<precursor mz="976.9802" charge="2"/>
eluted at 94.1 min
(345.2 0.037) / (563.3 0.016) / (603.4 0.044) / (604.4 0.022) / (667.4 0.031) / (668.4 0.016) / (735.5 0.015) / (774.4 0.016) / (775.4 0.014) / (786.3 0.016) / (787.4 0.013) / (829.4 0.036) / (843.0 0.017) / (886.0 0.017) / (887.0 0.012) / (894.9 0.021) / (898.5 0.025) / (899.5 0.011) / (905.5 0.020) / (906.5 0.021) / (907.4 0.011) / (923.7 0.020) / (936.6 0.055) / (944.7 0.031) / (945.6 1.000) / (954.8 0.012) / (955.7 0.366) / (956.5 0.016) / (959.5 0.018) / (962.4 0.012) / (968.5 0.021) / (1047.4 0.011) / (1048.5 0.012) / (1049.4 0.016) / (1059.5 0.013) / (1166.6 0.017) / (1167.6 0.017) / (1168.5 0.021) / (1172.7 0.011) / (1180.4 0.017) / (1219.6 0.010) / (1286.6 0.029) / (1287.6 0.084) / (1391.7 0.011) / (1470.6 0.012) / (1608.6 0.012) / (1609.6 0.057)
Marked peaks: 667.4 y4 | 898.5 b6 | 1286.6 b9 +C(cam)ID | 668.4 y4 13C | 899.5 b6 13C
Potential peptides:
1) (tmt)-GFETAYC(cam)IDSM(ox)GK(tmt) 90%
Modifications: a TMT 6/10/11-plex tag on the N-terminus, carbamidomethylation on C7, oxidation on M11 and a TMT 6/10/11-plex tag on K13
Formula: C79[13C]8H135N17[15N]2O27S2
Theoretical neutral mass: 1951.9425 Da
Error: +1.7 ppm
Intensity explained: 5%
From protein: N-acetylgalactosaminyltransferase 7 (GALNT7, Q86SF2)
Precursor neutral mass: 1951.946 Da

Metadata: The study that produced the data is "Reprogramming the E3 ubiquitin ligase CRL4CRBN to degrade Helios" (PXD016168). The sample was sourced from Homo sapiens. The sample: run type: fraction series; strain: Jurkat; material: cells; health: T-cell acute lymphoblastic leukemia cell line; time: 4 hours; tmt channels: vehicle (DMSO) x3, ALV1 1 µM, ALV2 1 µM; fraction: 22. Proteolytic enzyme: trypsin. MS/MS on Orbitrap Fusion Lumos, fragmentation by CID. Fragment m/z values are accurate only to about 0.5.